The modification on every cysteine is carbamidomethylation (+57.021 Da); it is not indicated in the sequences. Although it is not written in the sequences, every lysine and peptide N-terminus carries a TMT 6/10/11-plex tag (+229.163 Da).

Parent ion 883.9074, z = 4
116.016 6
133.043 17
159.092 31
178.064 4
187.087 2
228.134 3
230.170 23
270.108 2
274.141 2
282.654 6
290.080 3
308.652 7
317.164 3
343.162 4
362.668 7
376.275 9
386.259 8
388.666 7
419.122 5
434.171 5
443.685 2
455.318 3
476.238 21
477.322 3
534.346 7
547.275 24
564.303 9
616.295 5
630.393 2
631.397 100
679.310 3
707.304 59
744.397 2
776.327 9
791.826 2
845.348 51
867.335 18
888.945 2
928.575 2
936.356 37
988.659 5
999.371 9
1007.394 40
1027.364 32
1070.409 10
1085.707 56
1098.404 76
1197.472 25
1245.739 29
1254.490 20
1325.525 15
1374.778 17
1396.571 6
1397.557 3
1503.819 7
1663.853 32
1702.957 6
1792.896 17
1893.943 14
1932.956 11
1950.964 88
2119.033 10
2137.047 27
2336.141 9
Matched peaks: 133.043 imm(C(cam)); 159.092 imm(W); 228.134 internal AVG; 230.170 whole tag; 290.080 internal EC; 376.275 y1; 419.122 internal ECE; 455.318 internal PK; 476.238 b2; 477.322 y2; 534.346 y3; 547.275 b3; 631.397 y4; 679.310 a4; 707.304 b4; 867.335 b5; 988.659 y5; 999.371 a6; 1027.364 b6; 1070.409 a7; 1085.707 y6; 1098.404 b7; 1197.472 b8; 1245.739 y7; 1254.490 b9; 1325.525 b10; 1374.778 y8; 1396.571 b11; 1503.819 y9; 1663.853 y10; 1792.896 y11; 1893.943 y12; 1932.956 y13-H2O; 1950.964 y13; 2119.033 y14-H2O; 2137.047 y14; 2336.141 y17
Putative IDs:
1) MDACCCAVGAAWGTECEECPKPGTK (confidence 99%)
Mods: only the fixed ones
Matched intensity: 78%
Bond coverage: 23 of 24
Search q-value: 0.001
Order not shown by the fragments: M1-D2

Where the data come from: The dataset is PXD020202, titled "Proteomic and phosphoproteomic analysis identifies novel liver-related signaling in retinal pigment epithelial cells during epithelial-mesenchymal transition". The biological source of the sample is Homo sapiens. Experimental condition: strain: hiPSC-derived retinal pigment epithelium (from IMR-90 fibroblast iPSCs); material: cells. The protease used was trypsin. Tandem mass spectra were obtained on Q Exactive. Fragment peaks have been charge-reduced to 1+ wherever their charge could be determined.